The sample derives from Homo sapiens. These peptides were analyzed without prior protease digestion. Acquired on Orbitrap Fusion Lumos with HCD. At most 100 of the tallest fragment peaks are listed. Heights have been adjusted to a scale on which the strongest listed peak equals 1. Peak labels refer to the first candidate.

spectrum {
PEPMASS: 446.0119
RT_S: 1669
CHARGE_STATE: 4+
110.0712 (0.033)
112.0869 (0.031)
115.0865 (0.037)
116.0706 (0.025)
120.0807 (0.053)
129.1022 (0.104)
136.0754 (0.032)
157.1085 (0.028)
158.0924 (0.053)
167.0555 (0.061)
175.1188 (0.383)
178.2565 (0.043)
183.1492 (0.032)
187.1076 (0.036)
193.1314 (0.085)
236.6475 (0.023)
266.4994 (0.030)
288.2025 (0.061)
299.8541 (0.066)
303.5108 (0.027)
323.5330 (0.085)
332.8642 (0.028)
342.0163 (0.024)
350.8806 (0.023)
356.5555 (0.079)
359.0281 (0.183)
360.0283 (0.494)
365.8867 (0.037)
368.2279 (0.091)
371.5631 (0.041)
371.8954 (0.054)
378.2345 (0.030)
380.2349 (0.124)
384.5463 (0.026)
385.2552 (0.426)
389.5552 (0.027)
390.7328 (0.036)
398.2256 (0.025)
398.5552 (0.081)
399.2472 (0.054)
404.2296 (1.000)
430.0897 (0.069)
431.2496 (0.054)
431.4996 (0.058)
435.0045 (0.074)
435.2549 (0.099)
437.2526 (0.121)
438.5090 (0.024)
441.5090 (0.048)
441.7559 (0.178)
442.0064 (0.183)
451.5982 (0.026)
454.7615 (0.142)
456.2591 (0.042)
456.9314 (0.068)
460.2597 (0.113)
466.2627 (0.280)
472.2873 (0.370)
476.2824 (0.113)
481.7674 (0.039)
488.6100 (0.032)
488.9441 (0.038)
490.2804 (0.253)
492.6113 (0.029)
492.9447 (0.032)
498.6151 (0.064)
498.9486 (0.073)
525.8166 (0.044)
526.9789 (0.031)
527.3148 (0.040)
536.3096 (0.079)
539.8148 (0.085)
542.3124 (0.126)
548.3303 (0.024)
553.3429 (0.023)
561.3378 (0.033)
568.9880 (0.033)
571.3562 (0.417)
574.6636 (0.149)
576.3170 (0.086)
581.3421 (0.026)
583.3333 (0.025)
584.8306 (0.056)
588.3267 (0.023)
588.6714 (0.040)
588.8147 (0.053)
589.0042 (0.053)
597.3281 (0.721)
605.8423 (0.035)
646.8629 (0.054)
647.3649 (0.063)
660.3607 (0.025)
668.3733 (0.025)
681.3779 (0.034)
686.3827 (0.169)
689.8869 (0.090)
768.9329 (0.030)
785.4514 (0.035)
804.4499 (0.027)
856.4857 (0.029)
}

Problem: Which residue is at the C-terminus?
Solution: R, that is, arginine.

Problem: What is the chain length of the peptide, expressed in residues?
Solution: Length: 16 residues.

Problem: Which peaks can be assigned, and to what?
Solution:
175.1188 → y1 +R
288.2025 → y2 +L
385.2552 → y3 +P
193.1314 → y3 2+
472.2873 → y4 +S
236.6475 → y4 2+
571.3562 → y5 +V
686.3827 → y6 +D
785.4514 → y7 +V
856.4857 → y8 +A
542.3124 → y15 3+
399.2472 → b7 2+
266.4994 → b7 3+
332.8642 → b9 3+ +QA
548.3303 → b10 2+ +V
365.8867 → b10 3+
605.8423 → b11 2+ +D
404.2296 → b11 3+
437.2526 → b12 3+ +V
466.2627 → b13 3+ +S
498.6151 → b14 3+ +P
536.3096 → b15 3+ +L
157.1085 → y1-H2O
158.0924 → y1-NH3
368.2279 → y3-NH3
553.3429 → y5-H2O
668.3733 → y6-H2O
768.9329 → y14-NH3 2+
804.4499 → y15-NH3 2+
390.7328 → b7-NH3 2+
454.7615 → b8-NH3 2+
490.2804 → b9-NH3 2+
539.8148 → b10-NH3 2+
597.3281 → b11-NH3 2+
646.8629 → b12-NH3 2+
689.8869 → b13-H2O 2+
441.5090 → p-H2O 4+
441.7559 → p-NH3 4+
187.1076 → internal VS
112.0869 → imm. R-NH3
442.0064 → p-NH3 4+ isotope
498.9486 → b14 3+ isotope
647.3649 → b12-NH3 2+ isotope

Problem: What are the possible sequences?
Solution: RAGTVRRQAVDVSPLR (secure)

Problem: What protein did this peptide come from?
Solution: Small ribosomal subunit protein uS7 (RPS5, P46782), residues 130 to 145.

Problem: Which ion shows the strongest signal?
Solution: m/z 404.2296, ion b11 3+, the first 11 residues (RAGTVRRQAVD), charge 3+.

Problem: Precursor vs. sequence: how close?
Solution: The error is +0.3 ppm, given a calculated m/z of 446.0118.

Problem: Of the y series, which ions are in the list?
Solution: y1, y2, y3, y4, y5, y6, y7, y8 and y15.